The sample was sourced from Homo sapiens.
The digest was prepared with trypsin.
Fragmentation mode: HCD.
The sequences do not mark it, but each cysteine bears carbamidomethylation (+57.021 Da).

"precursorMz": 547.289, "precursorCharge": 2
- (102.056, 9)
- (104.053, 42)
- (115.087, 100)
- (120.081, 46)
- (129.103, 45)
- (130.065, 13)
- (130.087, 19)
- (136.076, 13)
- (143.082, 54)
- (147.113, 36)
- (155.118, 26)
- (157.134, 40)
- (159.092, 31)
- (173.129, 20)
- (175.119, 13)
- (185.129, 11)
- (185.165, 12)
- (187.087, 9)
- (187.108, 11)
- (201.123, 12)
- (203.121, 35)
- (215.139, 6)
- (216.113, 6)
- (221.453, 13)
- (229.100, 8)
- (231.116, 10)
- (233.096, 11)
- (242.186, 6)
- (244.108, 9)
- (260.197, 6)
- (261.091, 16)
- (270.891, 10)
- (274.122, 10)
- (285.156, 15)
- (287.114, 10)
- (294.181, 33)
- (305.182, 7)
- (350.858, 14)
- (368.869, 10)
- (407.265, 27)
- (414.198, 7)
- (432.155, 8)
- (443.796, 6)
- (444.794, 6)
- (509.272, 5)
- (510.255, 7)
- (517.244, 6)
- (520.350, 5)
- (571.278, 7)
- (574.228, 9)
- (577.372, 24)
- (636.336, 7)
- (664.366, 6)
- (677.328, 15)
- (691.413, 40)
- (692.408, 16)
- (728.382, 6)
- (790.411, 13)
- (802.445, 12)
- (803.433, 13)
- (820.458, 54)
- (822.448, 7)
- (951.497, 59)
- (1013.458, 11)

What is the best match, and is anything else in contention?
(carb)-VMENGLLFK
Confidence: high, 99%

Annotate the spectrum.
102.06 [E immonium]; 104.05 [M immonium]; 115.09 [a1]; 120.08 [F immonium]; 129.10 [y1-H2O]; 130.09 [y1-NH3]; 143.08 [b1]; 147.11 [y1]; 233.10 [int ME-CO]; 261.09 [int ME]; 274.12 [b2]; 285.16 [int NGL]; 294.18 [y2]; 407.27 [y3]; 414.20 [int ENGL]; 432.16 [int MENG]; 520.35 [y4]; 574.23 [b5]; 577.37 [y5]; 691.41 [y6]; 802.45 [y7-H2O]; 803.43 [y7-NH3]; 820.46 [y7]; 951.50 [y8]